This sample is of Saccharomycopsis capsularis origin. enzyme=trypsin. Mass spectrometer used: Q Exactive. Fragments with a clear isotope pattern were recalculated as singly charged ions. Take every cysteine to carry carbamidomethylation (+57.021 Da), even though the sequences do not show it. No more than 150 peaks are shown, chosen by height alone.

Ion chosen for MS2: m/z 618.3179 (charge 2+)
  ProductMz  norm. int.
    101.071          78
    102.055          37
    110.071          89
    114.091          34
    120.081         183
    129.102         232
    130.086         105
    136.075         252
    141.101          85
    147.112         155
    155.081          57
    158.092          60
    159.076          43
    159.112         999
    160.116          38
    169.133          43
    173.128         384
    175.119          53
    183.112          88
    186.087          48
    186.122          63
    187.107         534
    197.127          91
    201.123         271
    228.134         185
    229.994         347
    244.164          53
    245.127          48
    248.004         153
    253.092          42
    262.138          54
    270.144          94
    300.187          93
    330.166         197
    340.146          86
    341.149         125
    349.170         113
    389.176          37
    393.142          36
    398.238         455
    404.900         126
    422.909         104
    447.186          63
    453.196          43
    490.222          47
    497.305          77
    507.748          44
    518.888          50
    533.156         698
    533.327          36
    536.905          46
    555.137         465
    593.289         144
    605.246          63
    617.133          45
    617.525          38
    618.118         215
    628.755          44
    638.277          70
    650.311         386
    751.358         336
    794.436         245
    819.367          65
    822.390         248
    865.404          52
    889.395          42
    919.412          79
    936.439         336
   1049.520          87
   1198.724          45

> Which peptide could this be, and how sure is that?
SVINATGPFSDK
Reliability: confident

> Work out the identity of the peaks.
a2 at 159.112, b2 at 187.107, int. VINA at 398.238, y6 at 650.311, y9 at 936.439, y7 at 751.358, y8 at 822.390, y1-18 at 129.102, Imm-F at 120.081, y1 at 147.112, y5 at 593.289, y3 at 349.170, y1-17 at 130.086, b3 at 300.187, y10 at 1049.520, y9-17 at 919.412, int. PFSD at 447.186, y2 at 262.138, a2 iso1 at 160.116, int. GPFS at 389.176

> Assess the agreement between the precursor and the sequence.
Using the theoretical m/z of 618.3170, one obtains an error of +1.5 ppm.

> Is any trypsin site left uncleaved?
No site was missed.

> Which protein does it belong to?
Glycerol-3-phosphate dehydrogenase (DASC09_049870, A0AAV5QS06, Saccharomycopsis crataegensis), residues 284 to 295.